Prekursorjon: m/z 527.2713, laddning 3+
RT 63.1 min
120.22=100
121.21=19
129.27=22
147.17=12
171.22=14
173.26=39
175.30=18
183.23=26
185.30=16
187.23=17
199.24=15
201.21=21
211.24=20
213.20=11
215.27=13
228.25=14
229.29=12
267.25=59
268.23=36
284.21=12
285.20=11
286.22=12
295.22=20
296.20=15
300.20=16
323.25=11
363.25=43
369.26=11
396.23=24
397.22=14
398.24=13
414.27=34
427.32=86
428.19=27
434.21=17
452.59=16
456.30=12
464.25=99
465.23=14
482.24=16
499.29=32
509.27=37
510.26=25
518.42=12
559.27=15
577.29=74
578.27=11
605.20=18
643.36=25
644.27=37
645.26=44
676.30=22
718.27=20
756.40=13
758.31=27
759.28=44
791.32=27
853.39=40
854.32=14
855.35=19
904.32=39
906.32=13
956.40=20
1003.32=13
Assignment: MKETDIADVLTSTR, very high, 99%
Modifications: none; Chemical formula: C65H114N18O25S; Theoretical neutral mass: 1578.7923 Da; Precursor error: -0.2 ppm; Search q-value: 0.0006; Measured neutral mass: 1578.792 Da; Order not fixed by the main ion series: M1-D5, S12-R14
Peak identities: 363.25 y(3), 464.25 y(4), 577.29 y(5), 676.30 y(6), 791.32 y(7), 396.23 y(7)^2, 605.20 b(5), 718.27 b(6), 904.32 b(8), 452.59 b(8)^2, 559.27 y(5)-H2O or b(10)^2, 465.23 y(4) isotope, 578.27 y(5) isotope

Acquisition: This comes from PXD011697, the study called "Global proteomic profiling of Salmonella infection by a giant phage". The material is from Salmonella phage SPN3US. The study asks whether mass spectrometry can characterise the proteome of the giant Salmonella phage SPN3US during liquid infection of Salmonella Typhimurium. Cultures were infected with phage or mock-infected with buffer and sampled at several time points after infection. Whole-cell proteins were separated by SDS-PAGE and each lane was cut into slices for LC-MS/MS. Sample conditions: material: cells; medium: M9CA medium with glucose. The proteins had been digested by trypsin. Instrument | Orbitrap Fusion Lumos. Expect fragment mass errors of up to 0.5 m/z.